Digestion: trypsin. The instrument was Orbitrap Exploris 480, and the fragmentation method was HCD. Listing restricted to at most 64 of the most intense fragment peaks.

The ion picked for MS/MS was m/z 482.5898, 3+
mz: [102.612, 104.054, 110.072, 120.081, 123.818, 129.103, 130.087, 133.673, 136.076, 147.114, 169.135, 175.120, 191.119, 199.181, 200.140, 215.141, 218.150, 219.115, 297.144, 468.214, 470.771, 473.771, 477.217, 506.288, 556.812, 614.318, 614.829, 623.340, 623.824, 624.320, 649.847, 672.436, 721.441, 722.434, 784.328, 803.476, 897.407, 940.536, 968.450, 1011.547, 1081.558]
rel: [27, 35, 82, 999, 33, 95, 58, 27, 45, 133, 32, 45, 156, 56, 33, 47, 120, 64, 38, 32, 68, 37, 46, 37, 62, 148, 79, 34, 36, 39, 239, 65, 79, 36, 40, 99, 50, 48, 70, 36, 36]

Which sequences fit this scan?
FADTAHMVELLAK (prob. 99%)

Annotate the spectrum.
imm(M) = 104.054, imm(H) = 110.072, imm(F) = 120.081, y1-H2O = 129.103, y1-NH3 = 130.087, y1 = 147.114, a2 = 191.119, y2-H2O = 200.140, y2 = 218.150, b2 = 219.115, y8++ = 470.771, y9++ = 506.288, y10++ = 556.812, y12++ = 649.847, y6 = 672.436, y7 = 803.476, y8 = 940.536

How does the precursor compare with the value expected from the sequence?
From the calculated m/z, 482.5868, an error of +6.3 ppm follows.